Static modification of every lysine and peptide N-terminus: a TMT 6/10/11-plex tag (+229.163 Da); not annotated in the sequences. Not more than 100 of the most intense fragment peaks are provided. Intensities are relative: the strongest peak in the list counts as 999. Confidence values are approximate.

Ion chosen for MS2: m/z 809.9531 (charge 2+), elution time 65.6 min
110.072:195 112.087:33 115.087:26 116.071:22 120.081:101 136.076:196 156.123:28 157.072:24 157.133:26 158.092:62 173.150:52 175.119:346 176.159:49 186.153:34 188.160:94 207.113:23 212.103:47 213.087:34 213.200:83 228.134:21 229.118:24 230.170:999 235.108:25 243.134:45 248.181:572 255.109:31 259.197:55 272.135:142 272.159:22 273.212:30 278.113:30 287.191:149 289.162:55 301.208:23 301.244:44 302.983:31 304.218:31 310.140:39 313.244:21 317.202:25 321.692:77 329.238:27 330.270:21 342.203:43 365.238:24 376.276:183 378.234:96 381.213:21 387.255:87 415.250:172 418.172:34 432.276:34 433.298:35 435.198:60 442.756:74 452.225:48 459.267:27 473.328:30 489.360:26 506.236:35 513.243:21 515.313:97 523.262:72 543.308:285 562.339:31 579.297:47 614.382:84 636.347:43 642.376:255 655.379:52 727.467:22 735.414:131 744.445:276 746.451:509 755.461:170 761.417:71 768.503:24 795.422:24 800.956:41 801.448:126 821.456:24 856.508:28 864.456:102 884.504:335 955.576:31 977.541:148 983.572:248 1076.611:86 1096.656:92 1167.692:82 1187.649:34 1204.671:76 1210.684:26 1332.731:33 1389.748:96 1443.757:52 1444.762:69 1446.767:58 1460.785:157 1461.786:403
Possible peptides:
1. GQQVIEVIAYNR (confidence 0.99)
Modifications: only the fixed ones
Monoisotopic mass: 1617.9041 Da
Precursor error: -7.7 ppm
Explained intensity: 55%
Protein: Sarcoglycan alpha (SGCA, F6ZS51)
Measured neutral mass: 1617.892 Da
Order not shown by the fragments: none
Fragment matches: 230.17 (intact tag), 175.12 (y1), 884.50 (b6), 543.31 (b3), 642.38 (b4), 983.57 (b7), 136.08 (imm Y), 415.25 (b2), 755.46 (b5), 287.19 (b1), 977.54 (y8), 272.14 (y2-17), 735.41 (y6), 801.45 (parent-17(2+)), 864.46 (y7), 515.31 (a3), 1096.66 (b8), 387.26 (a2), 1076.61 (y9), 614.38 (a4), 1167.69 (b9), 1204.67 (y10), 523.26 (y4), 158.09 (y1-17), 435.20 (y3-17), 259.20 (a1), 289.16 (y2), 452.23 (y3), 243.13 (internal IE), 636.35 (y5), 342.20 (internal VIE), 800.96 (parent-18(2+)), 506.24 (y4-17), 1187.65 (y10-17), 1332.73 (y11), 112.09 (imm R-17), 955.58 (a7), 278.11 (internal YN), 856.51 (a6), 235.11 (internal AY), 229.12 (internal EV), 207.11 (internal AY-28), 727.47 (a5), 228.13 (internal QV)

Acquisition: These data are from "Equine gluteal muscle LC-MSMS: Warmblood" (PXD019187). Taxon: Equus caballus. Conditions of this sample: strain: Warmblood; material: gluteus medius muscle; mixed groups: myofibrillar myopathy and control horses in one TMT10 set; extract: RIPA buffer protein extract, tryptic peptides. Enzyme: trypsin. The peptides were measured on Q Exactive HF.